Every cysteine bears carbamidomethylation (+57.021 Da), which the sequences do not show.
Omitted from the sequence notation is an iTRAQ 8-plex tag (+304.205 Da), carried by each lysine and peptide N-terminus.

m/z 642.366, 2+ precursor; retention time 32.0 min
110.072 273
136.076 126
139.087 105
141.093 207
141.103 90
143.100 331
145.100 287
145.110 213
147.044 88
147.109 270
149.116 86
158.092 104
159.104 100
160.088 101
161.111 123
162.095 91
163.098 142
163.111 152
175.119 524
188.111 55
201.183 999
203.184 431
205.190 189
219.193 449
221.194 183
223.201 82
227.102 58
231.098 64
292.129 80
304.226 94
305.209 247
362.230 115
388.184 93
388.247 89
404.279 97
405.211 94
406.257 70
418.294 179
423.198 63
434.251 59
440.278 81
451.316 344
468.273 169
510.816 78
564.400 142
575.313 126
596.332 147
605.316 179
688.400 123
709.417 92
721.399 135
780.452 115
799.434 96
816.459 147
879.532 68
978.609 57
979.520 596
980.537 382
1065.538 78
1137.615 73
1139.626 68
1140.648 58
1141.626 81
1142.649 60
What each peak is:
mz,ion
175.119,y1
468.273,b1
816.459,y7
596.332,b2
136.076,imm Y
575.313,y5
688.400,y6
780.452,b4
158.092,y1-NH3
799.434,y7-NH3
405.211,y3
388.184,y3-NH3
709.417,b3
440.278,a1
879.532,b5
Peptide call: YQLAVTQ[+0.9840]R - 0.98
Elemental formula: C50[13C]7H94N15[15N]O17
Theoretical neutral mass: 1282.7188 Da
Matched intensity: 20%
Bonds covered: 6 of 7
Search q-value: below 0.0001
From protein: Amine oxidase [copper-containing] 3 (AOC3, Q16853)
Position in protein: 630-637
Species: Homo sapiens
Neutral mass: 1282.717 Da
Order not shown by the fragments: T6-Q7

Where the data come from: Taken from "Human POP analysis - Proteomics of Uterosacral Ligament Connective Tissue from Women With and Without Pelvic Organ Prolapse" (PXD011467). Sample from Homo sapiens. Sample conditions: material: uterosacral ligament connective tissue. For digestion, trypsin was used. Measurements were performed with Q Exactive as the instrument.